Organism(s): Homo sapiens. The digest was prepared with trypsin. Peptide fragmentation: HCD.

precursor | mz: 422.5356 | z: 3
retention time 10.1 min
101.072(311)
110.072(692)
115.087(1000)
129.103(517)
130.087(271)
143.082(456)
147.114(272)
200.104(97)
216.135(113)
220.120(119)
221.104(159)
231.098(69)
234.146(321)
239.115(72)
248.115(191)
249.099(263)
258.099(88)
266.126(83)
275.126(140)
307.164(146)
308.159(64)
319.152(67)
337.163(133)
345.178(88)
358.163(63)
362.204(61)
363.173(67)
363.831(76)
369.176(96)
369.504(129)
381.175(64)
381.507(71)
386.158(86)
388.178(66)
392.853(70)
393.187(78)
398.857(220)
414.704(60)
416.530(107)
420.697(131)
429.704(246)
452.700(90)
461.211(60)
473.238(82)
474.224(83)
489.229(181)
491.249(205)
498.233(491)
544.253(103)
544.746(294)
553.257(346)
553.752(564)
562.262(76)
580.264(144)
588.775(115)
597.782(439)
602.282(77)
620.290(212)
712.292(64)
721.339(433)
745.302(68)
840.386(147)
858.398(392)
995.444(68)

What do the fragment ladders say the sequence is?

Neutral mass 1264.585 Da (precursor m/z 422.5356, 3+).

y ladder, starting at 19.018 for water plus a proton, read from the C-terminus:
y1 147.114: +128.096 = K
y2 234.146: +87.032 = S
y3 362.204: +128.058 = Q
y4 491.249: +129.045 = E
y5 620.290: +129.041 = E
y6 721.339: +101.049 = T
y7 858.398: +137.059 = H
MH+ exceeds the last y ion by 407.19, corresponding to a stretch that the mass alone does not identify

Partial sequence: [gap 407.19]HTEEQSK.

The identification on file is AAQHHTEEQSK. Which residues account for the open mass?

AAQH accounts for the 407.19 gap (calc. 407.192).
The whole peptide comes to 1264.580 Da, against 1264.585 measured.

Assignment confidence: confident
Peaks accounted for:
- 101.072: Imm-Q
- 110.072: Imm-H
- 115.087: a2
- 129.103: y1-H2O
- 130.087: y1-NH3
- 143.082: b2
- 147.114: y1
- 200.104: internal-AQ
- 216.135: y2-H2O
- 221.104: internal-HT-H2O
- 231.098: internal-TE
- 234.146: y2
- 239.115: internal-HT
- 266.126: internal-QH
- 275.126: internal-HH
- 337.163: internal-AQH
- 345.178: y3-NH3
- 362.204: y3
- 388.178: b7^2
- 398.857: y10^3
- 416.530: precursor-H2O^3
- 420.697: y7-H2O^2
- 429.704: y7^2
- 452.700: b8^2
- 473.238: y4-H2O
- 474.224: y4-NH3
- 489.229: y8-H2O^2
- 491.249: y4
- 498.233: y8^2
- 553.257: y9-H2O^2
- 553.752: y9-NH3^2
- 562.262: y9^2
- 588.775: y10-H2O^2
- 597.782: y10^2
- 602.282: y5-H2O
- 620.290: y5
- 721.339: y6
- 840.386: y7-H2O
- 858.398: y7